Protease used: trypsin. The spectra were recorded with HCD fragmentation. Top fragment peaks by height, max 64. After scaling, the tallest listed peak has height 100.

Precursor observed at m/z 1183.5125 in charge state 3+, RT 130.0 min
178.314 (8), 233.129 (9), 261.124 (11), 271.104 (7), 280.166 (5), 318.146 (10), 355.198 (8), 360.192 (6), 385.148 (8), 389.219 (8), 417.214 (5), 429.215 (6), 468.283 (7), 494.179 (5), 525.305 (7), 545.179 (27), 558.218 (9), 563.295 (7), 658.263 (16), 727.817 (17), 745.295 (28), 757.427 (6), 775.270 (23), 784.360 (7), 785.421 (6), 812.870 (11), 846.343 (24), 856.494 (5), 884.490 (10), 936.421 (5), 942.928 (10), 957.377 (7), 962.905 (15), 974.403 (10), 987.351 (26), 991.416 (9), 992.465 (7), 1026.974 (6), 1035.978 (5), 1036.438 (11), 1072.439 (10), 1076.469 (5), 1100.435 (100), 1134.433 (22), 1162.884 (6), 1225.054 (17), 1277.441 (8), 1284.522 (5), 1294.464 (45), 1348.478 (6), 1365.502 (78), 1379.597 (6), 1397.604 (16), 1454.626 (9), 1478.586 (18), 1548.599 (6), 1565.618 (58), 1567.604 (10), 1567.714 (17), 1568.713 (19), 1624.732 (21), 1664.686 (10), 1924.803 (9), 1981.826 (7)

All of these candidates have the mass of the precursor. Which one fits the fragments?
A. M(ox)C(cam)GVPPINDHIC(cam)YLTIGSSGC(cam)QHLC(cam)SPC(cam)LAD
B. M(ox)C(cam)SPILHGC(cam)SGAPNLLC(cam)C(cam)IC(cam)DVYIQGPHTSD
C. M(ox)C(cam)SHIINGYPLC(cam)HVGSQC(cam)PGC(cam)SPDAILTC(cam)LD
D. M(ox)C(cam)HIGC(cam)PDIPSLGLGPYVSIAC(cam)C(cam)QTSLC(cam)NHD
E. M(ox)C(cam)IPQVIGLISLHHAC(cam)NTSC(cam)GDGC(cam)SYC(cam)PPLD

D
Totals of matched b and y ions: 2 for A, 3 for B, 0 for C, 35 for D and 0 for E.

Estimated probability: 0.99
Ions assigned:
internal PY-28 233.129
internal PY 261.124
y2 271.104
internal GPY 318.146
internal PSLG 355.198
internal PYV 360.192
y3 385.148
internal GPYV 417.214
internal PSLGL 468.283
b8(2+) 494.179
internal PSLGLG 525.305
y4 545.179
b4 558.218
y5 658.263
b13(2+) 727.817
y6 745.295
b6 775.270
b14(2+) 784.360
b15(2+) 812.870
y7 846.343
b17(2+) 942.928
y8-17 957.377
y16(2+) 962.905
y8 974.403
b8 987.351
y17(2+) 991.416
b18(2+) 992.465
b19-18(2+) 1026.974
b19(2+) 1035.978
b9-64 1036.438
a9 1072.439
y19(2+) 1076.469
b9 1100.435
y9 1134.433
y22(2+) 1225.054
y10-17 1277.441
b11 1284.522
y10 1294.464
y11-17 1348.478
y11 1365.502
b12-18 1379.597
b12 1397.604
b13 1454.626
y12 1478.586
y13-17 1548.599
y13 1565.618
b14 1567.714
b14+i 1568.713
b15 1624.732
y14 1664.686
y16 1924.803
y17 1981.826